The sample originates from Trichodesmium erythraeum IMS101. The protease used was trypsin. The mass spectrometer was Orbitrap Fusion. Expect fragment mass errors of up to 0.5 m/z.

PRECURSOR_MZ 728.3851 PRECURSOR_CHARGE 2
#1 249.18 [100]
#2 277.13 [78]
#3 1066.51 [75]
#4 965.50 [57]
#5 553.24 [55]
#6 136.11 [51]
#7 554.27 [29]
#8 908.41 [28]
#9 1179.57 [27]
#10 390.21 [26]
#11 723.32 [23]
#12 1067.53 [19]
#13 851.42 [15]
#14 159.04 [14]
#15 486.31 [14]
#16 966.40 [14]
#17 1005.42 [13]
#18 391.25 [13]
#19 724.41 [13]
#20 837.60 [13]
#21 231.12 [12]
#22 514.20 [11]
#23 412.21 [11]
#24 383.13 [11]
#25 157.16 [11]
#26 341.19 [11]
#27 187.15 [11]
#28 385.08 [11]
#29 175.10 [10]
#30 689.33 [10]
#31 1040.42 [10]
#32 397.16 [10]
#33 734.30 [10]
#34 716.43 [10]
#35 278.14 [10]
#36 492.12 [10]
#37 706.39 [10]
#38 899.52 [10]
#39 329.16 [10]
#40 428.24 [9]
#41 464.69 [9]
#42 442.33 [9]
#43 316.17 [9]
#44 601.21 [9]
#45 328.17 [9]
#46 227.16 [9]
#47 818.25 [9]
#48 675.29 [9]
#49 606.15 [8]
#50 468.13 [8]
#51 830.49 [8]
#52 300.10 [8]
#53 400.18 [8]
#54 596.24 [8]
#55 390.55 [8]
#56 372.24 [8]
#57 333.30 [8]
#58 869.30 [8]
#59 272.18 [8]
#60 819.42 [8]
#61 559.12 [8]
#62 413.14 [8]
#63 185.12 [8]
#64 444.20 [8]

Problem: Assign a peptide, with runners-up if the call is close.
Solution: LYITGGGAGIYGWK
Certainty: very high, 99%

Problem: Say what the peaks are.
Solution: y2 at 333.30; y4 at 553.24; y6 at 723.32; y8 at 851.42; y9 at 908.41; y10 at 965.50; y11 at 1066.51; y12 at 1179.57; b2 at 277.13; y2-NH3 at 316.17; a2 at 249.18; y3 or b3 at 390.21; immonium Y at 136.11; immonium W at 159.04; y6 13C at 724.41; y10 13C at 966.40; y11 13C at 1067.53

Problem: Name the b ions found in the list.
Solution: b2.